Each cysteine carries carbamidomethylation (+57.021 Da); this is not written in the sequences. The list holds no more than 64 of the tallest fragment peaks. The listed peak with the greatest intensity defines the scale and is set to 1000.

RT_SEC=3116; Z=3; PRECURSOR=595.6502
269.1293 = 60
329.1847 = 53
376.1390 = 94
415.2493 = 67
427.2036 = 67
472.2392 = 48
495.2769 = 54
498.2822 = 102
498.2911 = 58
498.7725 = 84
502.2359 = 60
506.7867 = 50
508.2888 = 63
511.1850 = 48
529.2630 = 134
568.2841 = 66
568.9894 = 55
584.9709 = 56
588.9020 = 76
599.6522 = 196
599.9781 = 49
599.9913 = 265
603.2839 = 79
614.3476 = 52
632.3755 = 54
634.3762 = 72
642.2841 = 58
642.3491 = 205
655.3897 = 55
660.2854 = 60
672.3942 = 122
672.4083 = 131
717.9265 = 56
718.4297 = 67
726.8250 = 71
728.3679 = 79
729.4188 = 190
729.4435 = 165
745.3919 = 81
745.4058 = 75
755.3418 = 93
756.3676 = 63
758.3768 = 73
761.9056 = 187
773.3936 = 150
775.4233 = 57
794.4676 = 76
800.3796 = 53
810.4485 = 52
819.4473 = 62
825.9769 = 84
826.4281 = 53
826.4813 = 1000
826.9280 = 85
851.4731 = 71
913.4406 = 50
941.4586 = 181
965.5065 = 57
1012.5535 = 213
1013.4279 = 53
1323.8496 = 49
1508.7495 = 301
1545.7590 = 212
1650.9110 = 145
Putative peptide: LGTGAELMWPGNIIQGK
Posterior probability: 0.90
Molecular formula: C80H129N21O23S
Theoretical neutral mass: 1783.9291 Da
Precursor error: -0.2 ppm
Cleavages seen: 7 of 16
Precursor neutral mass: 1783.929 Da
Residues the ladder does not order: L1-G4, A5-E6, N12-K17
What each peak is: b4 329.1847; y9++ 506.7867; b6 529.2630; b7 642.3491; y6-NH3 655.3897; y6 672.4083; y7 729.4188; a8 745.3919; b8 773.3936; y8 826.4813; b9-H2O 941.4586; y9 1012.5535

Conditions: In terms of species, the sample is from Chryseobacterium nematophagum. Recorded for this sample: material: culture supernatant (secreted proteins); genotype: wild type; time: overnight culture; extract: TCA precipitation. enzyme=trypsin. MS used: timsTOF HT.